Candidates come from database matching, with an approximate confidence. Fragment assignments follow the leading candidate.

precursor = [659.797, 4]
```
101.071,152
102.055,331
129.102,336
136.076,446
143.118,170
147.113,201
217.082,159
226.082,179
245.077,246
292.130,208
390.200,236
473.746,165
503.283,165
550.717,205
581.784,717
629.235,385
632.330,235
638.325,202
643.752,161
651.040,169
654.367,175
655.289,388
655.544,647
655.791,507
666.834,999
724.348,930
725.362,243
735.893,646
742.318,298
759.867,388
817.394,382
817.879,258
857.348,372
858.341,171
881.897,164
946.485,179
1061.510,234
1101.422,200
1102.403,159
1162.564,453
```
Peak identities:
666.83 y12 2+
724.35 y13 2+
581.78 y10 2+
655.54 precursor-NH3 4+
655.79 precursor-NH3 4+ isotope
1162.56 y10
759.87 y14 2+
655.29 precursor-H2O 4+
629.24 b5-NH3
857.35 b7-NH3
129.10 y1-H2O
102.06 E immonium
742.32 b6-NH3
245.08 int DE
390.20 y3
632.33 y5
1061.51 y9
550.72 b9-H2O 2+
638.33 y11 2+
147.11 y1
1101.42 b9-NH3
226.08 b2-NH3
946.49 y8
503.28 y4
473.75 y8 2+
881.90 y16 2+
643.75 b11-H2O 2+
217.08 int TD
101.07 a1
Candidate: QNC(cam)KDLDEDAN(deam)GITDEGKEINEK - 99%
Modified residues: carbamidomethylation on C3 and deamidation on N11
Monoisotopic mass: 2635.1555 Da
Share of listed intensity explained: 76%
Bond coverage: 12 of 22
Protein: Deoxynucleotidyltransferase terminal-interacting protein 2 (DNTTIP2, Q5QJE6)
Organism: Homo sapiens
Observed mass: 2635.159 Da
Order taken from the database: Q1-D7, E8-D9, E16-K18, N21-E22

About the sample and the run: Source organism: Homo sapiens. Conditions of this sample: extract: whole proteome; method: triplex SILAC (light/medium/heavy), basic reversed-phase fractionation, Q Exactive; silac mix: light DMSO, medium lenalidomide 1 uM, heavy lenalidomide 10 uM; fraction: 03. The peptides result from digestion with trypsin. The technique used to fragment the peptides was HCD.